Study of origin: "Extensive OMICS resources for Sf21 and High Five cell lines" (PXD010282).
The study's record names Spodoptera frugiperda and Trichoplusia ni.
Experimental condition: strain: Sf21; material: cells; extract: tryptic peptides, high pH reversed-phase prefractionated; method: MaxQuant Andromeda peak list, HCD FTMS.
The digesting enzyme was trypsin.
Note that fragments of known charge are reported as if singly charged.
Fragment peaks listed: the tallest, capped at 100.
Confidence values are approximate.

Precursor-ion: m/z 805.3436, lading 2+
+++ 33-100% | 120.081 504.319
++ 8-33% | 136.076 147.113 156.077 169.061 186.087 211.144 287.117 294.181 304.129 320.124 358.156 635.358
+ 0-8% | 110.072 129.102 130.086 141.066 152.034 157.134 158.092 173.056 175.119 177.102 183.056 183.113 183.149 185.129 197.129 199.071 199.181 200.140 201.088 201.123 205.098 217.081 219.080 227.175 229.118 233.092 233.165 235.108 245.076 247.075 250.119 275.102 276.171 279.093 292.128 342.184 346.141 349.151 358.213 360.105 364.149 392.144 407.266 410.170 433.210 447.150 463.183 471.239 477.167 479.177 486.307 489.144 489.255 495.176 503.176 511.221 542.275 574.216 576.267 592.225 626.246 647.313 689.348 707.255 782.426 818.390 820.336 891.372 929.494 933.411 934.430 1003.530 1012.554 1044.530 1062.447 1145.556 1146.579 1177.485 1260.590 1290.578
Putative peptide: DGFLDEDEFALAMH (almost certain, 99%)
Elemental formula: C71H100N16O25S | Precursor error: -2.5 ppm | Share of listed intensity explained: 41% | Cleavages seen: 12 of 13 | Cleavage: one end was not made by the enzyme | Residues the ladder does not order: D1-G2
Annotated peaks:
110.072 → imm(H)
120.081 → imm(F)
156.077 → y1
173.056 → b2
287.117 → y2
292.128 → a3
320.124 → b3
358.156 → y3
360.105 → int. DED
392.144 → int. DEF
433.210 → b4
463.183 → int. DEFA
471.239 → y4
489.144 → int. DEDE
542.275 → y5
689.348 → y6
818.390 → y7
933.411 → y8
1062.447 → y9
1177.485 → y10
1290.578 → y11